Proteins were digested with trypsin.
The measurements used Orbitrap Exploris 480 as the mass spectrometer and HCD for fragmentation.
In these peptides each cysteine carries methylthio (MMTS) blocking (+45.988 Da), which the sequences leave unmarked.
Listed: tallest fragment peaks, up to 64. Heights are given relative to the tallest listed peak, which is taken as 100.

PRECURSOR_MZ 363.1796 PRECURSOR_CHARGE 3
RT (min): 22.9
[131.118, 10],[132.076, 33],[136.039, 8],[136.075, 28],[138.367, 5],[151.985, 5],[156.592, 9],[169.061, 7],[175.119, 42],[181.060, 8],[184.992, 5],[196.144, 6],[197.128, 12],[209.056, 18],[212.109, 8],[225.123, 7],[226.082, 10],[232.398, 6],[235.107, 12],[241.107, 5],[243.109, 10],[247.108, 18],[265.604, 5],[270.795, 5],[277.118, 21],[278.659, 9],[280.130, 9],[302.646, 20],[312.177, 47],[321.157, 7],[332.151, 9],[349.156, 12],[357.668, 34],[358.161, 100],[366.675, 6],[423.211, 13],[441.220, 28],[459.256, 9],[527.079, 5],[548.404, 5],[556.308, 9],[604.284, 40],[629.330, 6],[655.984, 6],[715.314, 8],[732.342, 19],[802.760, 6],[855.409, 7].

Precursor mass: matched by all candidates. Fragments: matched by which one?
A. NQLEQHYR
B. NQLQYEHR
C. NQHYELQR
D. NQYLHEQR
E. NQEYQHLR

Choice B (NQLQYEHR).

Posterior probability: 99%
Peak assignments:
* 175.119 = y1
* 312.177 = y2
* 156.592 = y2^2
* 441.220 = y3
* 604.284 = y4
* 302.646 = y4^2
* 732.342 = y5
* 366.675 = y5^2
* 243.109 = b2
* 423.211 = y3-18
* 212.109 = y3-18^2
* 715.314 = y5-17
* 357.668 = y5-18^2
* 358.161 = y5-17^2
* 226.082 = b2-17
* 136.075 = Y immonium